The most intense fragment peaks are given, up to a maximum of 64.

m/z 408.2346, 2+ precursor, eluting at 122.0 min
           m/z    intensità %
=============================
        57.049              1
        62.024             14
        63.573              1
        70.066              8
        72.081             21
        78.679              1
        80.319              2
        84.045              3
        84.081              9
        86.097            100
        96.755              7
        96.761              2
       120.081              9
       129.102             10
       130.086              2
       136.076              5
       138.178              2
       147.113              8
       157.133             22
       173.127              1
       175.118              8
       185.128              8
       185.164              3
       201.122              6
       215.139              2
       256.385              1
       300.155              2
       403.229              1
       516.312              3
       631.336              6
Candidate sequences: {"LADLIDR": "very likely, 85%", "other": "long shot, 15%"}
Modified residues: none
Chemical formula: C35H62N10O12
Mass error: -0.3 ppm
Backbone bonds with an ion: 4 of 6
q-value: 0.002
Protein: aldehyde dehydrogenase (NAD(+)) (TRIADDRAFT_37388, B3RSN0)
Neutral mass: 814.455 Da
Order taken from the database: L1-A2, I5-D6
What each peak is: 86.097 L/I immonium | 157.133 a2 | 175.118 y1 | 185.128 b2 | 300.155 b3 | 403.229 y3 | 516.312 y4 | 631.336 y5

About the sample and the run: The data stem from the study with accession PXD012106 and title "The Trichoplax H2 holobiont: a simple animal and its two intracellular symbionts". The sample originates from Trichoplax sp. H2. Sample details: material: whole animals. The protease here was trypsin. MS instrument: Q Exactive | fragmentation: HCD.